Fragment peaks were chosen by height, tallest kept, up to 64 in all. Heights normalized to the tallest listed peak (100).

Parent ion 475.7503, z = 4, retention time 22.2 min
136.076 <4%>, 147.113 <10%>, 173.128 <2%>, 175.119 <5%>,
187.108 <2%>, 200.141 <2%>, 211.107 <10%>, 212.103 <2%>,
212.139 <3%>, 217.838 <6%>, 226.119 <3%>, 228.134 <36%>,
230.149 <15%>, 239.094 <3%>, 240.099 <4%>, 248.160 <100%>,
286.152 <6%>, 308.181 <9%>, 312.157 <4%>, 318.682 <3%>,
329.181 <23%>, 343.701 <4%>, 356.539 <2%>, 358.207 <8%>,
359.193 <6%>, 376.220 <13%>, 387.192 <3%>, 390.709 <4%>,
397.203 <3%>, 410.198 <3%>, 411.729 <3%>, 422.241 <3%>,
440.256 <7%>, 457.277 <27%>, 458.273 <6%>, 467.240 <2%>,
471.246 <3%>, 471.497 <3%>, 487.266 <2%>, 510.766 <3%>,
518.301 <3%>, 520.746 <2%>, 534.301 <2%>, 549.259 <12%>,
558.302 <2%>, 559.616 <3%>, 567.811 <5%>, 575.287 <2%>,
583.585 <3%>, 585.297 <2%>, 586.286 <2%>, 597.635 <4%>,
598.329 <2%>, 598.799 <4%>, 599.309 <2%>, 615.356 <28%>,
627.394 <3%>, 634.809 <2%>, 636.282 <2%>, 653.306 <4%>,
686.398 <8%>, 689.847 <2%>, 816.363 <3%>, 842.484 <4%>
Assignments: 147.113 y1, 518.301 y4, 615.356 y5, 308.181 y5²⁺, 686.398 y6, 343.701 y6²⁺, 842.484 y8, 534.301 y10²⁺, 356.539 y10³⁺, 585.297 b15³⁺, 598.329 y5-NH3, 240.099 b2-NH3, 653.306 b5-NH3, 816.363 b6-NH3, 520.746 b8-H2O²⁺, 549.259 b9-H2O²⁺, 598.799 b10-H2O²⁺, 634.809 b11-NH3²⁺, 471.246 prec-H2O⁴⁺, 471.497 prec-NH3⁴⁺, 228.134 int GVA, 136.076 immonium Y
Candidate peptides:
1) QQEQRYPQGVAPQRSK 90%
Formula: C80H130N28O26; Calculated mass: 1898.9711 Da; Precursor error: +0.5 ppm; Share of listed intensity explained: 33%; Backbone bonds with an ion: 6 of 15; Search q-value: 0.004; Protein: Insulin-like growth factor 2 mRNA-binding protein 2 (Igf2bp2, Q5SF07); Location: 577-592; Observed mass: 1898.972 Da

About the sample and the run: Source species: Mus musculus. The sample: strain: NRAS-mutated mouse melanoma cells; material: cultured melanoma cells; medium: HAM F-12 with 10% fetal bovine serum; extract: anti-ARAF immunoprecipitation, on-bead tryptic digest. Proteins were cut into peptides with trypsin. The instrument was Q Exactive HF-X, and the fragmentation method was HCD.